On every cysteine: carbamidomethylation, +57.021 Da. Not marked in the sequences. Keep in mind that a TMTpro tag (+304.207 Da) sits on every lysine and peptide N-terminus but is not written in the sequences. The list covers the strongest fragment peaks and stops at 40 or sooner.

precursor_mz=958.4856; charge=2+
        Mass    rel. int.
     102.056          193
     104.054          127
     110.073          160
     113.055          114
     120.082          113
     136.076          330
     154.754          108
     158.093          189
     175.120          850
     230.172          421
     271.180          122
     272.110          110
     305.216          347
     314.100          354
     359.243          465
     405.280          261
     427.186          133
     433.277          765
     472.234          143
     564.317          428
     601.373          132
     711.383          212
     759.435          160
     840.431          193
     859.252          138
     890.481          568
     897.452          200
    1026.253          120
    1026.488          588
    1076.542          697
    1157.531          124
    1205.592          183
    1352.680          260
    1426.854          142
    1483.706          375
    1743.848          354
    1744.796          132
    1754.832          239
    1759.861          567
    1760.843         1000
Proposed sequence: QMFEGEMASLEALR
Match confidence: high, 99%
Modifications: only the fixed ones | Elemental formula: C76[13C]7H135N19[15N]2O26S2 | Calculated monoisotopic mass: 1914.9504 Da | Precursor error: +3.3 ppm | Cleavages seen: 10 of 13 | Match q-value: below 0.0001 | Protein: Fructosamine-3-kinase (Fn3k, Q9ER35) | Species: Mus musculus | Measured neutral mass: 1914.957 Da
Assignments:
- 175.120: y1
- 359.243: y3
- 601.373: y5
- 759.435: y7
- 890.481: y8
- 1076.542: y10
- 1205.592: y11
- 1483.706: y13
- 433.277: b1
- 564.317: b2
- 711.383: b3
- 840.431: b4
- 897.452: b5
- 1026.488: b6
- 1157.531: b7
- 158.093: y1-17
- 271.180: y2-17
- 405.280: a1
- 102.056: E immonium
- 104.054: M immonium
- 120.082: F immonium
- 305.216: intact tag

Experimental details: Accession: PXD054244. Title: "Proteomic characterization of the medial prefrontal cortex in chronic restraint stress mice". The material is from Mus musculus. The sample: material: medial prefrontal cortex. Digestion of the proteins employed trypsin. Data were collected on Orbitrap Fusion Lumos.